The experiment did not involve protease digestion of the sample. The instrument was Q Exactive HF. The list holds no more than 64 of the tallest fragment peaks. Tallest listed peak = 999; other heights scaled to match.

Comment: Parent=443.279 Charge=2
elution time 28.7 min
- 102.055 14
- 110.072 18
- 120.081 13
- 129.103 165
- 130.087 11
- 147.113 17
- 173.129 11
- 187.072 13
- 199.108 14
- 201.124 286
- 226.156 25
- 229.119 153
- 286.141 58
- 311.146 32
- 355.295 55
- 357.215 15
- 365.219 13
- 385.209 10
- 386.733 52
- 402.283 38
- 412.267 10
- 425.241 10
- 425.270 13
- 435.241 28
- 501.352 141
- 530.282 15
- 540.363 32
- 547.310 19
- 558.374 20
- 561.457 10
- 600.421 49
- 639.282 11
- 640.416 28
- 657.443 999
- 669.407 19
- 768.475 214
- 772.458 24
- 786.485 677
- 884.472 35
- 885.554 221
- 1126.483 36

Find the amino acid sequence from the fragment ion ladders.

The precursor ion at m/z 443.279 carries charge 2+, so its neutral mass is 884.543 Da.

In the y series, reading runs from the C-terminus and begins at water plus a proton (19.018):
y 402.283: +383.265 = an open gap
y 501.352: +99.069 = V
y 600.421: +99.069 = V
y 657.443: +57.022 = G
y 786.485: +129.042 = E
From the last y ion up to MH+: 99.07 = V

b ladder, starting at 1.007 for a proton, read from the N-terminus:
b2 229.119: +228.112 = a mass that would fit D + L/I, or E + V, or M + P
b3 286.141: +57.022 = G
b4 385.209: +99.068 = V
b 768.475: +383.266 = an open gap
Step from the last b ion to MH+ less water: 99.07 = V

Joining the ladders at b 768.475 and y 402.283: 284.20 = a mass that would fit K + R

The steps fix VEGVV<284.20>V, where a mass stands for residues that they leave open.

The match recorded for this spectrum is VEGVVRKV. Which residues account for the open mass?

284.20: RK, 284.196 by calculation
Calculated mass 884.544 Da; observed 884.543 Da.

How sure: confident
Annotated peaks: 102.055 imm E, 187.072 internal-EG, 201.124 a2+, 229.119 b2+, 286.141 b3+, 357.215 a4+, 385.209 b4+, 402.283 y3+, 412.267 internal-GVVR, 501.352 y4+, 600.421 y5+, 640.416 y6-NH3+, 657.443 y6+, 768.475 b7+, 786.485 y7+, 885.554 precursor+